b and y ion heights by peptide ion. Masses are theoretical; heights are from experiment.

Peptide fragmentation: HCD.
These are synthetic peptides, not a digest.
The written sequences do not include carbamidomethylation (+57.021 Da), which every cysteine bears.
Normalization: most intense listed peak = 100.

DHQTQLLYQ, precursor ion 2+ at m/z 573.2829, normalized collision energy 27
147.08 53 y1
253.09 4 b2
305.63 3 b5(2+)
310.14 29 y2
362.17 14 b6(2+)
381.15 6 b3
418.72 14 b7(2+)
482.20 4 b4
500.25 6 b8(2+)
610.26 23 b5
723.34 79 b6
836.43 100 b7
999.49 30 b8

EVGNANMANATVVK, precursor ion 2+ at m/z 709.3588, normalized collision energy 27
147.11 30 y1
229.12 33 b2
246.18 32 y2
286.14 4 b3
345.25 14 y3
400.18 5 b4
446.30 24 y4
471.22 15 b5
517.33 22 y5
595.30 6 y12(2+)
631.38 44 y6
702.41 98 y7
833.45 72 y8
947.50 100 y9
1018.53 61 y10
1132.58 16 y11
1189.60 82 y12

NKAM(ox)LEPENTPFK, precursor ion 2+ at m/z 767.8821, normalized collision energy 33
147.11 7 y1
294.18 6 y2
314.18 19 b3
391.23 43 y3
461.22 13 b4
492.28 10 y4
572.77 1 b10(2+)
574.30 7 b5
606.32 10 y5
703.34 18 b6
710.86 19 y12(2+)
735.37 2 y6
832.42 100 y7
929.44 2 b8
961.46 23 y8
1043.48 2 b9
1074.55 22 y9
1144.53 4 b10
1221.58 19 y10
1292.62 11 y11

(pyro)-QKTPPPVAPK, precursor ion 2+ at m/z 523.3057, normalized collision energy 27
147.11 2 y1
240.13 49 b2
244.17 20 y2
304.69 4 y6(2+)
315.20 11 y3
341.18 65 b3
353.22 58 y7(2+)
403.74 18 y8(2+)
438.23 10 b4
511.32 13 y5
535.29 3 b5
608.38 35 y6
705.43 100 y7
731.41 5 b7
802.45 8 b8
806.48 26 y8

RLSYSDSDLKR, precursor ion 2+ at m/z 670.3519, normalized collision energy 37
175.12 100 y1
303.21 5 y2
304.16 4 b5(2+)
416.30 68 y3
607.32 4 b5
618.36 33 y5
722.35 50 b6
809.38 5 b7
820.42 9 y7
924.41 85 b8
983.48 5 y8
1037.49 9 b9
1070.51 20 y9
1165.58 27 b10
1183.60 12 y10

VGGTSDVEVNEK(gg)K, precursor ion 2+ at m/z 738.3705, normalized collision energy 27
147.11 12 y1
157.10 8 b2
214.12 11 b3
315.17 16 b4
389.25 27 y2
402.20 12 b5
517.23 27 b6
518.29 11 y3
581.29 13 y9(2+)
616.29 13 b7
631.81 14 y10(2+)
632.34 58 y4
660.33 25 y11(2+)
688.84 43 y12(2+)
731.40 46 y5
745.34 14 b8
844.40 11 b9
860.45 100 y6
958.45 3 b10
959.52 54 y7
1087.49 6 b11
1161.57 65 y9
1262.62 4 y10
1319.64 9 y11
1329.63 6 b12
1376.67 7 y12

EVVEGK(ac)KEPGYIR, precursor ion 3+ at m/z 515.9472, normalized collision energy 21
229.12 24 b2
288.20 2 y2
303.17 48 y5(2+)
328.19 4 b3
367.70 1 y6(2+)
431.74 19 y7(2+)
451.27 2 y3
471.25 4 b8(2+)
508.29 9 y4
516.80 6 y8(2+)
545.31 83 y9(2+)
605.34 67 y5
609.83 91 y10(2+)
659.36 100 y11(2+)
708.90 4 y12(2+)
734.38 3 y6
862.48 1 y7
941.49 2 b8

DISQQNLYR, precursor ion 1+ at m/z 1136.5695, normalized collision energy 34
175.12 70 y1
229.12 15 b2
316.15 7 b3
338.18 16 y2
444.21 8 b4
451.27 11 y3
565.31 10 y4
572.27 14 b5
686.31 21 b6
693.37 9 y5
799.39 20 b7
821.43 5 y6
908.46 8 y7
1021.54 100 y8

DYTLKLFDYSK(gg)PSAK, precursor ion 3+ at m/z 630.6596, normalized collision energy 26
147.11 3 y1
218.15 3 y2
279.10 23 b2
305.18 2 y3
322.69 4 y5(2+)
366.21 11 y6(2+)
380.15 10 b3
402.23 64 y4
447.74 23 y7(2+)
493.23 4 b4
498.76 2 b8(2+)
505.25 4 y8(2+)
578.79 3 y9(2+)
580.29 1 b9(2+)
621.32 2 b5
623.80 1 b10(2+)
635.33 2 y10(2+)
644.37 20 y5
699.37 20 y11(2+)
731.40 40 y6
734.41 10 b6
744.87 3 b11(2+)
755.92 25 y12(2+)
806.44 100 y13(2+)
881.48 9 b7
887.97 2 y14(2+)
894.47 13 y7
996.50 27 b8
1009.49 10 y8
1156.56 6 y9
1159.57 5 b9
1246.60 2 b10
1269.65 5 y10

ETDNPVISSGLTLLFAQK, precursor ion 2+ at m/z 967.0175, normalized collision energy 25
147.11 3 y1
275.17 4 y2
346.21 14 y3
460.17 12 b4
493.28 18 y4
557.22 6 b5
606.36 10 y5
656.29 17 b6
719.45 6 y6
737.44 22 y14(2+)
769.37 22 b7
794.46 4 y15(2+)
820.49 12 y7
856.40 6 b8
933.58 4 y8
943.44 3 b9
990.60 19 y9
1077.63 25 y10
1113.54 3 b11
1164.66 100 y11
1277.75 43 y12
1327.67 3 b13
1376.81 8 y13
1440.76 3 b14
1473.87 30 y14

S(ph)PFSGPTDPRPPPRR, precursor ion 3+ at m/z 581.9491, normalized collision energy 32
175.12 8 y1
412.13 3 b3
438.27 100 y7(2+)
546.31 2 y9(2+)
594.83 4 y10(2+)
622.38 6 y5
623.34 10 y11(2+)
653.23 2 b6
666.86 20 y12(2+)
740.39 7 y13(2+)

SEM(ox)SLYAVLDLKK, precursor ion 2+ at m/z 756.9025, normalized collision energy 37
147.11 40 y1
217.08 61 b2
275.21 64 y2
364.12 51 b3
388.29 63 y3
451.15 25 b4
503.32 51 y4
564.23 8 b5
616.40 55 y5
715.47 37 y6
786.51 73 y7
949.57 100 y8
1062.66 24 y9
1149.69 38 y10

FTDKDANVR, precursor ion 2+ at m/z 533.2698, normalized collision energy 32
175.12 14 y1
249.12 12 b2
351.70 21 y6(2+)
409.21 35 y7(2+)
459.27 44 y4
459.74 70 y8(2+)
574.29 98 y5
702.39 40 y6
817.42 100 y7
918.46 23 y8